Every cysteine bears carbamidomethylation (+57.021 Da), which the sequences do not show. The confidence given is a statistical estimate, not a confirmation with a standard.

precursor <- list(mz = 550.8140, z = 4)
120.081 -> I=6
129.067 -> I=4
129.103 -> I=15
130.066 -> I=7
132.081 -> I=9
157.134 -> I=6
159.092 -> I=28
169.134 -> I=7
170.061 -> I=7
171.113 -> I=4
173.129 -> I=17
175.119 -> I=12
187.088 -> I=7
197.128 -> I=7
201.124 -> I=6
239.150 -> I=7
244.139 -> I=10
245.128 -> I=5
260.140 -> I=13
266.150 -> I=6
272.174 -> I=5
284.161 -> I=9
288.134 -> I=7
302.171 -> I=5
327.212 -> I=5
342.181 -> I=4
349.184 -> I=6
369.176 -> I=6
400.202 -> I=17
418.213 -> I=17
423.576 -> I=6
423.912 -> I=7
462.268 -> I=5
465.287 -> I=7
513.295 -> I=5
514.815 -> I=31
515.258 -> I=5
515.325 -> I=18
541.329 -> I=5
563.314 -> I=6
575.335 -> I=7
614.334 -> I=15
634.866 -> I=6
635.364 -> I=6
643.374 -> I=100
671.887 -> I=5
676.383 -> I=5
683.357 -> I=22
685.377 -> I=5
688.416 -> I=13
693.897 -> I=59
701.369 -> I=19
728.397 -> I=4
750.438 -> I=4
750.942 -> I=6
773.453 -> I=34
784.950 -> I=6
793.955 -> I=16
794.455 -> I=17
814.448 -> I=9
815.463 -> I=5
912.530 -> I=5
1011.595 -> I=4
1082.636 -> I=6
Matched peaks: 159.092 (imm(W)), 169.134 (int(PV-CO)), 171.113 (int(AV)), 173.129 (int(SI-CO)), 175.119 (y1), 197.128 (int(PV)), 201.124 (int(SI)), 244.139 (y2-H2O), 260.140 (b2), 266.150 (int(SPV-H2O)), 284.161 (int(SPV)), 288.134 (int(TW)), 302.171 (int(SIT)), 327.212 (int(AVR)), 342.181 (b7-H2O 2+), 349.184 (y3), 400.202 (b4-H2O), 418.213 (b4), 462.268 (y4), 513.295 (int(WAVR)), 514.815 (y9 2+), 541.329 (y10-H2O 2+), 563.314 (y5), 614.334 (b6), 634.866 (y11-NH3 2+), 635.364 (y11-NH3 2+ 13C), 643.374 (y11 2+), 683.357 (b7-H2O), 685.377 (y12-NH3 2+), 693.897 (y12 2+), 701.369 (b7), 750.438 (y13 2+), 750.942 (y13 2+ 13C), 773.453 (y7), 784.950 (y14-H2O 2+), 793.955 (y14 2+), 794.455 (y14 2+ 13C), 814.448 (b8), 912.530 (y8-NH3), 1011.595 (y9-NH3), 1082.636 (y10-NH3)
Interpretation: KMASPVSITWAVRPLTLSSR (confidence 99%)
PTMs: none
Monoisotopic mass: 2199.2198 Da
Precursor error: +3.2 ppm
Explained intensity: 77%
From protein: Kallikrein-11 (KLK11, Q9UBX7)
Position in protein: 147-166
Species: Homo sapiens
Residues whose order the peaks leave open: K1-M2, A3-S4, P5-V6, W10-A11, V12-R13, P14-L15

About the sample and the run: Biological source: Homo sapiens. The method of fragmentation was HCD.